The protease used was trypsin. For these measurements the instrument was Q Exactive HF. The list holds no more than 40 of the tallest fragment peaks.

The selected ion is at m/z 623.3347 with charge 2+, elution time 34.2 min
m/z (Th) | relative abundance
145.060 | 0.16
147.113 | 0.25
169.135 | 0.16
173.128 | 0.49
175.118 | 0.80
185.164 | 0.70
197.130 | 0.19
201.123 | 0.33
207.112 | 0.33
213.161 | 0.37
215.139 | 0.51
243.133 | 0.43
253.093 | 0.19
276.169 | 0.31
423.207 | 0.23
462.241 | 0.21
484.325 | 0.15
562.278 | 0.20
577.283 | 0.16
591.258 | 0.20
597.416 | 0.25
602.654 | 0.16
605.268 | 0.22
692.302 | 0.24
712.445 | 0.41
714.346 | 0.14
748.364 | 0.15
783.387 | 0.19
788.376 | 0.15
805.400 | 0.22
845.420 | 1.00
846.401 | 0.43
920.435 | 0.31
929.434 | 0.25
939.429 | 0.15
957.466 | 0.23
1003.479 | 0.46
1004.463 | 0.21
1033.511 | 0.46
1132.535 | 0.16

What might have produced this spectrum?
#1 LVLDLTQQC(+57.02)R 99%

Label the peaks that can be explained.
175.12 y1; 185.16 a2; 213.16 b2; 591.26 y4; 692.30 y5; 788.38 y6-NH3; 805.40 y6; 920.44 y7; 1033.51 y8